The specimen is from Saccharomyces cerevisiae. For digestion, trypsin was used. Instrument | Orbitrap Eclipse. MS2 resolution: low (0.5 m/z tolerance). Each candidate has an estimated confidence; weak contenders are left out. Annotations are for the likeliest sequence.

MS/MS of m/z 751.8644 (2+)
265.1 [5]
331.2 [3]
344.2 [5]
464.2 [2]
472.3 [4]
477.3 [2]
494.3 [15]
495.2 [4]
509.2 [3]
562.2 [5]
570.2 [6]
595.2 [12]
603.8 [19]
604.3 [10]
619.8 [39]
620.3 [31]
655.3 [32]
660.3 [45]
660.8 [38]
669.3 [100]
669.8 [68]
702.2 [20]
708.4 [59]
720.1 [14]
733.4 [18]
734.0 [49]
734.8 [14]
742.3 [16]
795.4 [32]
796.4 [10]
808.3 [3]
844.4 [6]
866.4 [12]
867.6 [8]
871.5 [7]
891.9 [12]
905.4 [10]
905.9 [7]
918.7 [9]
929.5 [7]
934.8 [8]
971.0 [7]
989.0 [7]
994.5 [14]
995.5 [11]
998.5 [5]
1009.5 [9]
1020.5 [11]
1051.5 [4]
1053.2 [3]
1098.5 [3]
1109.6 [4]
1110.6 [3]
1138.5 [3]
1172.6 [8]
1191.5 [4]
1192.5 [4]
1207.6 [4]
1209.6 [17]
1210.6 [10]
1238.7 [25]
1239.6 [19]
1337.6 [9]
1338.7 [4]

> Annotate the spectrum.
y2+ 265.1, b3+ 331.2, b4-NH3+ 477.3, b4+ 494.3, b4+ 13C 495.2, y4+ 509.2, b5+ 595.2, b11++ 619.8, b12++ 669.3, y6+ or b6+ 708.4, y7+ 795.4, y7+ 13C 796.4, b8+ 866.4, b8+ 13C 867.6, b9+ 994.5, b9+ 13C 995.5, y9+ 1009.5, b10+ 1109.6, b10+ 13C 1110.6, y10+ 1172.6, b11+ 1238.7, b11+ 13C 1239.6, b12+ 1337.6, b12+ 13C 1338.7

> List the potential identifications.
KAMYTLSAQDEVF 0.99